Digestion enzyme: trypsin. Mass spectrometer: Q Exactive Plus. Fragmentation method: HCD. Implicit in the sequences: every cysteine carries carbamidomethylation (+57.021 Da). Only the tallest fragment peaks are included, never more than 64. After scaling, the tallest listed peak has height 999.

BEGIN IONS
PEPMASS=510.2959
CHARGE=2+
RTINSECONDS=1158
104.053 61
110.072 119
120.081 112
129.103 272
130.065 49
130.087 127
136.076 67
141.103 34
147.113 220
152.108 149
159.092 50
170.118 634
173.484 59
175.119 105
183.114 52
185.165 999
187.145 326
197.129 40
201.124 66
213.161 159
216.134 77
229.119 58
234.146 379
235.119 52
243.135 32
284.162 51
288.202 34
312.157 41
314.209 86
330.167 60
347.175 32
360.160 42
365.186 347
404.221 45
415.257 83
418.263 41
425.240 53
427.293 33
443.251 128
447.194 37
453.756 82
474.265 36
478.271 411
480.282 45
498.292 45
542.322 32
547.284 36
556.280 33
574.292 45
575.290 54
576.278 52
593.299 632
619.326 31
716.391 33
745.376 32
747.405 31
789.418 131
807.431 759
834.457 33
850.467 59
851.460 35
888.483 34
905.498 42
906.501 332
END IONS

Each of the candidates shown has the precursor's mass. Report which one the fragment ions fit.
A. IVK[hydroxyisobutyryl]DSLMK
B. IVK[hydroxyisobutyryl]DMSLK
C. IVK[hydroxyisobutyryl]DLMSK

Answer: C
Matched b and y fragment ions: 10 for A, 10 for B and 12 for C.

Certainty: 0.90
Fragment ions:
185.165 → a2
807.431 → y6
593.299 → y5
478.271 → y4
234.146 → y2
365.186 → y3
906.501 → y7
129.103 → y1-H2O
147.113 → y1
213.161 → b2
789.418 → y6-H2O
443.251 → int(K[hydroxyisobutyryl]DL)
130.087 → y1-NH3
314.209 → int(VK[hydroxyisobutyryl])
453.756 → y7^2
216.134 → y2-H2O
201.124 → int(DL-CO)
104.053 → imm M
330.167 → int(K[hydroxyisobutyryl]D)
229.119 → int(DL)
575.290 → y5-H2O
576.278 → y5-NH3
574.292 → int(K[hydroxyisobutyryl]DLM)
404.221 → y6^2
360.160 → int(DLM)
447.194 → int(DLMS)
888.483 → y7-H2O
427.293 → b3
542.322 → b4
347.175 → y3-H2O